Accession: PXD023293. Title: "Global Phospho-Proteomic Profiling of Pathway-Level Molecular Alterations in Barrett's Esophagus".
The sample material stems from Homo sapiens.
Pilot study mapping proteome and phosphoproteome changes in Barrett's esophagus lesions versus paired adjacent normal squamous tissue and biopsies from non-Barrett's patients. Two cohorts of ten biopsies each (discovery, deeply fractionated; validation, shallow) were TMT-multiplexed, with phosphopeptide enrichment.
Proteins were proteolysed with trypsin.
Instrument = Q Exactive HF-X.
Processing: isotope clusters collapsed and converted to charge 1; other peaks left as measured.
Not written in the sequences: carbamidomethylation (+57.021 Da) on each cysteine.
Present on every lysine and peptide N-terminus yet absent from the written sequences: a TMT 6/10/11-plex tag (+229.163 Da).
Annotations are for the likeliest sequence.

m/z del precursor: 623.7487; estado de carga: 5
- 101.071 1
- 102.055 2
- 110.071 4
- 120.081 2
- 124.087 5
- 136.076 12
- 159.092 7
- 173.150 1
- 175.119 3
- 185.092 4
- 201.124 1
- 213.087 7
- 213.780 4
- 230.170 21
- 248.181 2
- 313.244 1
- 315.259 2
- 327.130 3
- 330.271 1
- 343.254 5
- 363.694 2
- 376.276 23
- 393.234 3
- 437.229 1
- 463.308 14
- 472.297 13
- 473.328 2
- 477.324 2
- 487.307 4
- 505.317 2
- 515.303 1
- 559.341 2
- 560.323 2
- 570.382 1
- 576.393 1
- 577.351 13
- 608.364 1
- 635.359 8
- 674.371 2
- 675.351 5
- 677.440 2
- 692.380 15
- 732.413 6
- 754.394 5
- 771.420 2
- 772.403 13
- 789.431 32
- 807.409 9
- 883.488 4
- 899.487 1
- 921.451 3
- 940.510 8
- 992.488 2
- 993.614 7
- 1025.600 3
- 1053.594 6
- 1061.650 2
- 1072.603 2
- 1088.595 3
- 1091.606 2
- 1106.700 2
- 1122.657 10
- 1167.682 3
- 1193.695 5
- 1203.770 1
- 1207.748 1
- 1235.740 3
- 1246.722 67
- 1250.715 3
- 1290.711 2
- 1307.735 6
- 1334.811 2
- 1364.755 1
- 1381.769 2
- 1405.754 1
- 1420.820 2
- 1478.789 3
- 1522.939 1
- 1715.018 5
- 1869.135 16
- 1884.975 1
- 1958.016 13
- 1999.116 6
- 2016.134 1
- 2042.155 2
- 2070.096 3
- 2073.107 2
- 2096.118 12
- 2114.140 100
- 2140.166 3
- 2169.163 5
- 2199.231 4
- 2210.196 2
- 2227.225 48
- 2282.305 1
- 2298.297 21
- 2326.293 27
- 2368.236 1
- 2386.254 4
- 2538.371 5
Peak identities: E immonium = 102.055 | Y immonium = 136.076 | int. PD-CO = 185.092 | int. PD = 213.087 | intact tag = 230.170 | a1 = 315.259 | int. PDN = 327.130 | b1 = 343.254 | y1 = 376.276 | y2 = 463.308 | b2 = 472.297 | int. EK = 487.307 | y3-H2O = 559.341 | y3-NH3 = 560.323 | y3 = 577.351 | b3 = 635.359 | b4-H2O = 674.371 | y4-NH3 = 675.351 | b4 = 692.380 | y5-H2O = 771.420 | y5-NH3 = 772.403 | y5 = 789.431 | b5 = 807.409 | b6 = 921.451 | b7 = 992.488 | int. KYKD = 993.614 | b9 = 1478.789 | b11 = 1999.116 | b12-H2O = 2096.118 | b12 = 2114.140 | a13 = 2199.231 | b13-NH3 = 2210.196 | b13 = 2227.225 | a14 = 2298.297 | b14 = 2326.293 | b16 = 2538.371
Matches:
  LEYGDNAEKYKDLVPDNSK (99%)
Explained intensity: 63% | Source protein: RNA transcription, translation and transport factor protein (RTRAF, Q9Y224) | Location: 90-108 | Order not fixed by the main ion series: E8-K9, Y10-K11, P15-D16